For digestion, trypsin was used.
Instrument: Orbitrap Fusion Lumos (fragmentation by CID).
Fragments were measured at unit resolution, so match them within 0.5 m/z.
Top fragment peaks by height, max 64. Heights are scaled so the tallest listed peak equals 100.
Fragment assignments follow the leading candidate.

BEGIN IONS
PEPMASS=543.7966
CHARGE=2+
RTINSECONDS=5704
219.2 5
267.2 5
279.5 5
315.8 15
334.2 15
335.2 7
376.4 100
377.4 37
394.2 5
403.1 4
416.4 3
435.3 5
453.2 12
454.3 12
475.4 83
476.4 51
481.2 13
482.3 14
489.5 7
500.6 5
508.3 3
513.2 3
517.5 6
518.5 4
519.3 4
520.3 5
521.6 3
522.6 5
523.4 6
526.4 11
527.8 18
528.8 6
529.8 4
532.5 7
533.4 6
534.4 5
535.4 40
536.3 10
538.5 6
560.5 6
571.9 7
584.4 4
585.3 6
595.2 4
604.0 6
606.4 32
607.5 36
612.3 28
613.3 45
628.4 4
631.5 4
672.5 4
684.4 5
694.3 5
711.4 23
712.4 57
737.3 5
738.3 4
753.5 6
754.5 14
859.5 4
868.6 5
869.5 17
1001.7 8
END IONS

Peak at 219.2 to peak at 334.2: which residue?
Peak-to-peak difference 115.0; matches aspartate (D), residue mass 115.0.

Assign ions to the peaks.
376.4 [y1 +K[TMT6plex]]; 475.4 [y2 +V]; 606.4 [y3 +M]; 753.5 [y4 +F]; 868.6 [y5 +D]; 219.2 [b2 +FA]; 334.2 [b3 +D]; 481.2 [b4 +F]; 612.3 [b5 +M]; 711.4 [b6 +V]; 453.2 [a4]; 584.4 [a5]; 377.4 [y1 13C]

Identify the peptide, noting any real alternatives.
FADFMVK[TMT6plex]
Assignment confidence: 95%

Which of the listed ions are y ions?
y1, y2, y3, y4 and y5.

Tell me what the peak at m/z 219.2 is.
m/z 219.2 is assigned as b2, that is, the first 2 residues (FA), charge 1+.

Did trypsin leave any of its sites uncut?
No, none.